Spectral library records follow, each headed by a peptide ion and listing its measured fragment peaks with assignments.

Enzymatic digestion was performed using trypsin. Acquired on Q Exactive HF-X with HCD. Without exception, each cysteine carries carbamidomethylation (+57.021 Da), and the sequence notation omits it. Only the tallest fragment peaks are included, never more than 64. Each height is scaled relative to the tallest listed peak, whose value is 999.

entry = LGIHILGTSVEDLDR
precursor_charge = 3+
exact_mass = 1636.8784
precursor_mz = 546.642
| m/z (Th) | I | ion |
| ---: | ---: | ---: |
| 101.073 | 48 |  |
| 102.057 | 27 | immonium E |
| 110.073 | 17 | immonium H |
| 120.083 | 33 |  |
| 128.109 | 40 |  |
| 129.104 | 62 |  |
| 130.088 | 17 |  |
| 147.115 | 34 |  |
| 155.120 | 21 |  |
| 157.136 | 46 |  |
| 159.115 | 40 |  |
| 173.131 | 999 |  |
| 175.122 | 72 | y1 |
| 183.115 | 14 |  |
| 185.131 | 40 |  |
| 201.126 | 284 |  |
| 217.140 | 20 |  |
| 218.153 | 48 |  |
| 229.122 | 36 |  |
| 235.110 | 14 |  |
| 243.137 | 15 |  |
| 249.101 | 13 |  |
| 290.150 | 36 | y2 |
| 300.937 | 24 |  |
| 314.175 | 30 |  |
| 330.169 | 15 |  |
| 331.238 | 22 |  |
| 388.261 | 125 |  |
| 403.235 | 83 | y3 |
| 421.262 | 41 | b4 |
| 423.772 | 14 |  |
| 428.762 | 21 |  |
| 437.769 | 22 | b9-H2O²⁺ |
| 501.347 | 67 |  |
| 506.355 | 19 | a5 |
| 518.263 | 134 | y4 |
| 534.347 | 52 | b5 |
| 544.249 | 32 |  |
| 551.301 | 44 |  |
| 629.299 | 45 | y5-H2O |
| 647.310 | 257 | y5 |
| 647.432 | 36 | b6 |
| 648.420 | 79 |  |
| 657.334 | 17 |  |
| 664.382 | 24 |  |
| 692.417 | 13 |  |
| 704.457 | 21 | b7 |
| 728.373 | 15 | y6-H2O |
| 746.379 | 57 | y6 |
| 762.463 | 73 |  |
| 763.451 | 96 |  |
| 777.474 | 15 |  |
| 778.475 | 18 |  |
| 787.496 | 19 | b8-H2O |
| 805.510 | 22 | b8 |
| 833.410 | 29 | y7 |
| 849.466 | 18 |  |
| 856.517 | 40 |  |
| 873.496 | 28 |  |
| 874.503 | 107 |  |
| 891.506 | 276 |  |
| 892.499 | 332 |  |
| 906.525 | 16 |  |
| 907.515 | 22 |  |
Confidence: 0.99

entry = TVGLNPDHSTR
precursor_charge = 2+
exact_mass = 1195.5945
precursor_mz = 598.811
| m/z (Th) | I | ion |
| ---: | ---: | ---: |
| 101.073 | 297 |  |
| 104.054 | 76 |  |
| 110.073 | 82 | immonium H |
| 120.083 | 99 |  |
| 129.104 | 254 |  |
| 130.088 | 86 |  |
| 136.063 | 91 |  |
| 136.077 | 67 |  |
| 143.120 | 117 | int. GL-CO |
| 147.115 | 128 |  |
| 165.104 | 100 |  |
| 169.063 | 186 |  |
| 171.115 | 125 | int. GL |
| 173.131 | 999 | a2 |
| 175.122 | 186 | y1 |
| 186.090 | 529 |  |
| 201.126 | 342 | b2 |
| 218.112 | 83 |  |
| 231.115 | 148 |  |
| 240.139 | 79 | b3-H2O |
| 244.169 | 210 |  |
| 249.127 | 183 |  |
| 258.148 | 428 | b3 |
| 259.111 | 119 |  |
| 273.139 | 62 |  |
| 276.137 | 61 |  |
| 285.160 | 172 | int. GLN |
| 300.929 | 109 |  |
| 301.132 | 172 |  |
| 343.237 | 137 |  |
| 356.676 | 101 | y6²⁺ |
| 387.172 | 344 |  |
| 405.183 | 110 | y7-NH3²⁺ |
| 413.699 | 87 | y7²⁺ |
| 419.215 | 66 |  |
| 436.203 | 126 |  |
| 452.706 | 117 |  |
| 487.233 | 69 |  |
| 498.755 | 298 | y9²⁺ |
| 499.249 | 114 |  |
| 500.265 | 337 | y4 |
| 534.281 | 158 |  |
| 535.272 | 105 |  |
| 548.284 | 87 | y10²⁺ |
| 551.230 | 129 |  |
| 558.267 | 123 |  |
| 589.800 | 104 | precursor-H2O²⁺ |
| 590.297 | 133 | precursor-NH3²⁺ |
| 622.267 | 218 |  |
| 639.269 | 83 |  |
| 659.318 | 138 |  |
| 712.346 | 889 | y6 |
| 723.317 | 326 |  |
| 730.359 | 150 |  |
| 767.331 | 64 |  |
| 794.360 | 300 |  |
| 826.393 | 429 | y7 |
| 847.389 | 140 |  |
| 848.381 | 60 |  |
| 911.381 | 249 |  |
| 922.412 | 90 |  |
| 946.450 | 61 |  |
| 996.502 | 660 | y9 |
| 1010.448 | 123 |  |
Confidence: 0.99

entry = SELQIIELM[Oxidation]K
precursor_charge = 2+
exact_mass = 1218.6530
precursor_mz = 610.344
| m/z (Th) | I | ion |
| ---: | ---: | ---: |
| 101.073 | 90 | immonium Q |
| 120.083 | 135 |  |
| 129.104 | 180 | y1-H2O |
| 130.088 | 77 | y1-NH3 |
| 131.120 | 95 |  |
| 136.078 | 194 |  |
| 139.023 | 77 |  |
| 143.120 | 104 |  |
| 147.115 | 168 | y1 |
| 154.052 | 65 |  |
| 167.019 | 92 |  |
| 170.095 | 111 |  |
| 171.079 | 83 |  |
| 171.115 | 85 |  |
| 175.122 | 64 |  |
| 189.090 | 442 | a2 |
| 204.137 | 68 |  |
| 215.142 | 82 |  |
| 217.085 | 999 | b2 |
| 218.102 | 104 |  |
| 225.127 | 78 |  |
| 240.138 | 92 |  |
| 242.153 | 461 | int. LQ |
| 243.083 | 270 |  |
| 246.094 | 128 |  |
| 249.163 | 105 |  |
| 258.150 | 82 |  |
| 294.153 | 196 | y2 |
| 330.170 | 223 | b3 |
| 339.208 | 97 |  |
| 347.197 | 88 |  |
| 355.239 | 72 | int. LQI |
| 356.223 | 65 | int. IIE |
| 359.179 | 144 |  |
| 367.083 | 120 |  |
| 368.086 | 168 |  |
| 407.237 | 194 | y3 |
| 408.112 | 80 |  |
| 409.113 | 167 |  |
| 436.756 | 102 | y7-H2O²⁺ |
| 458.230 | 153 | b4 |
| 472.284 | 80 | y4-CH4SO |
| 534.239 | 70 |  |
| 536.283 | 259 | y4 |
| 585.369 | 187 | y5-CH4SO |
| 593.135 | 201 |  |
| 615.355 | 113 |  |
| 649.368 | 409 | y5 |
| 685.381 | 72 |  |
| 698.454 | 227 | y6-CH4SO |
| 729.448 | 64 |  |
| 748.380 | 80 |  |
| 749.386 | 126 |  |
| 762.453 | 395 | y6 |
| 788.439 | 63 |  |
| 809.491 | 81 |  |
| 820.446 | 68 |  |
| 826.515 | 105 | y7-CH4SO |
| 860.487 | 89 |  |
| 862.466 | 83 |  |
| 873.485 | 124 | y7-NH3 |
| 890.512 | 167 | y7 |
| 939.607 | 83 | y8-CH4SO |
| 1003.600 | 108 | y8 |
Confidence: 0.99

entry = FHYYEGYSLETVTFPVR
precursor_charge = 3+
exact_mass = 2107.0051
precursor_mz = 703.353
| m/z (Th) | I | ion |
| ---: | ---: | ---: |
| 102.057 | 67 | immonium E |
| 120.082 | 44 | immonium F |
| 129.104 | 50 |  |
| 130.088 | 58 |  |
| 136.077 | 378 | immonium Y |
| 145.099 | 88 |  |
| 147.115 | 137 |  |
| 155.083 | 67 |  |
| 157.063 | 64 |  |
| 171.079 | 41 |  |
| 173.094 | 103 |  |
| 173.131 | 112 |  |
| 175.074 | 115 |  |
| 175.121 | 69 | y1 |
| 185.058 | 51 |  |
| 201.126 | 84 |  |
| 203.069 | 124 |  |
| 207.116 | 47 |  |
| 213.090 | 54 |  |
| 240.101 | 83 |  |
| 258.112 | 62 |  |
| 260.200 | 79 |  |
| 267.119 | 47 |  |
| 268.096 | 320 |  |
| 285.138 | 138 | b2 |
| 286.107 | 767 |  |
| 295.114 | 49 |  |
| 300.924 | 47 |  |
| 304.117 | 186 |  |
| 311.139 | 41 |  |
| 318.149 | 89 |  |
| 336.158 | 55 |  |
| 339.134 | 99 |  |
| 348.126 | 64 |  |
| 354.218 | 72 | y3-NH3 |
| 357.145 | 506 |  |
| 371.245 | 177 | y3 |
| 375.156 | 202 |  |
| 391.243 | 145 |  |
| 448.204 | 77 | b3 |
| 479.169 | 58 |  |
| 506.272 | 113 |  |
| 510.222 | 53 |  |
| 516.738 | 49 |  |
| 518.315 | 228 | y4 |
| 520.210 | 43 |  |
| 538.221 | 69 |  |
| 593.776 | 241 |  |
| 607.320 | 224 |  |
| 619.364 | 527 | y5 |
| 718.437 | 151 | y6 |
| 738.362 | 499 |  |
| 740.312 | 57 | b5 |
| 797.335 | 62 | b6 |
| 819.482 | 239 | y7 |
| 869.404 | 799 | b14²⁺ |
| 930.520 | 72 | y8-H2O |
| 948.527 | 142 | y8 |
| 960.400 | 96 | b7 |
| 1029.422 | 125 | b8-H2O |
| 1032.469 | 999 |  |
| 1047.434 | 104 | b8 |
| 1103.507 | 370 |  |
| 1204.555 | 75 |  |
Confidence: 0.99

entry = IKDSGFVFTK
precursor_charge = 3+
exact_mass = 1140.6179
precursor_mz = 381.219
| m/z (Th) | I | ion |
| ---: | ---: | ---: |
| 120.083 | 999 | immonium F |
| 129.104 | 507 | y1-H2O |
| 130.088 | 264 | y1-NH3 |
| 136.078 | 659 |  |
| 143.120 | 53 |  |
| 147.046 | 45 |  |
| 147.115 | 519 | y1 |
| 175.122 | 83 |  |
| 176.109 | 46 |  |
| 199.110 | 164 |  |
| 203.121 | 42 |  |
| 214.089 | 147 |  |
| 219.152 | 99 |  |
| 221.131 | 93 |  |
| 227.105 | 130 |  |
| 229.135 | 47 |  |
| 230.153 | 91 | y2-H2O |
| 231.115 | 55 |  |
| 233.168 | 87 |  |
| 244.132 | 45 |  |
| 247.147 | 84 |  |
| 247.656 | 54 | y4²⁺ |
| 248.164 | 460 | y2 |
| 249.127 | 58 |  |
| 249.164 | 264 |  |
| 250.635 | 47 |  |
| 260.201 | 111 |  |
| 272.175 | 230 |  |
| 276.138 | 68 |  |
| 293.161 | 48 |  |
| 295.115 | 57 |  |
| 300.921 | 45 |  |
| 302.165 | 49 |  |
| 310.678 | 155 |  |
| 322.192 | 65 |  |
| 328.173 | 45 |  |
| 360.169 | 52 |  |
| 377.221 | 52 | y3-H2O |
| 388.185 | 44 | int. KDSG |
| 391.201 | 45 | int. SGFV |
| 395.234 | 623 | y3 |
| 401.709 | 106 |  |
| 405.180 | 47 |  |
| 407.162 | 73 | int. DSGF |
| 409.236 | 98 |  |
| 416.185 | 79 |  |
| 433.709 | 147 |  |
| 494.304 | 266 | y4 |
| 499.306 | 41 |  |
| 500.317 | 51 |  |
| 501.273 | 80 | b5 |
| 502.232 | 76 |  |
| 507.264 | 75 |  |
| 514.779 | 69 | y9²⁺ |
| 535.255 | 100 |  |
| 535.332 | 184 |  |
| 563.253 | 75 |  |
| 572.301 | 237 |  |
| 646.368 | 56 |  |
| 647.377 | 89 |  |
| 648.343 | 181 | b6 |
| 655.338 | 97 |  |
| 664.375 | 249 |  |
| 719.335 | 83 |  |
Confidence: 0.99

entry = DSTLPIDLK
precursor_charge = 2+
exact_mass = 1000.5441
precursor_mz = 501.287
| m/z (Th) | I | ion |
| ---: | ---: | ---: |
| 101.073 | 19 |  |
| 102.057 | 35 |  |
| 104.055 | 26 |  |
| 120.083 | 134 |  |
| 129.104 | 139 | y1-H2O |
| 130.052 | 67 |  |
| 130.088 | 56 | y1-NH3 |
| 133.045 | 19 |  |
| 136.078 | 59 |  |
| 147.115 | 122 | y1 |
| 157.063 | 61 |  |
| 169.136 | 96 |  |
| 171.079 | 23 | int. ST-H2O |
| 175.074 | 222 | a2 |
| 175.122 | 26 |  |
| 183.152 | 55 | int. LP-CO |
| 185.059 | 45 | b2-H2O |
| 187.147 | 220 | int. TL-CO |
| 189.090 | 17 | int. ST |
| 197.131 | 128 | int. TL-H2O |
| 197.165 | 23 |  |
| 199.184 | 17 |  |
| 203.069 | 84 | b2 |
| 211.147 | 58 | int. LP |
| 215.142 | 65 | int. TL |
| 233.168 | 19 |  |
| 240.101 | 46 |  |
| 240.138 | 21 |  |
| 241.085 | 17 |  |
| 242.189 | 23 | y2-H2O |
| 258.112 | 39 |  |
| 258.148 | 44 |  |
| 260.201 | 222 | y2 |
| 268.097 | 229 |  |
| 276.159 | 34 |  |
| 279.138 | 87 |  |
| 284.164 | 17 |  |
| 286.107 | 485 | b3-H2O |
| 289.166 | 18 |  |
| 293.188 | 118 | y5²⁺ |
| 304.118 | 105 | b3 |
| 326.175 | 293 | int. PID |
| 353.187 | 42 |  |
| 355.275 | 24 |  |
| 371.180 | 73 |  |
| 375.229 | 139 | y3 |
| 381.183 | 22 |  |
| 399.191 | 53 | b4-H2O |
| 401.270 | 46 |  |
| 403.209 | 67 |  |
| 411.266 | 72 |  |
| 423.231 | 52 |  |
| 439.261 | 143 | int. LPID |
| 488.317 | 40 | y4 |
| 498.309 | 38 |  |
| 534.251 | 34 |  |
| 536.318 | 40 |  |
| 567.356 | 38 | y5-H2O |
| 585.369 | 999 | y5 |
| 698.454 | 166 | y6 |
| 725.449 | 41 |  |
| 773.434 | 18 |  |
| 799.505 | 120 | y7 |
| 886.515 | 21 |  |
Confidence: 0.99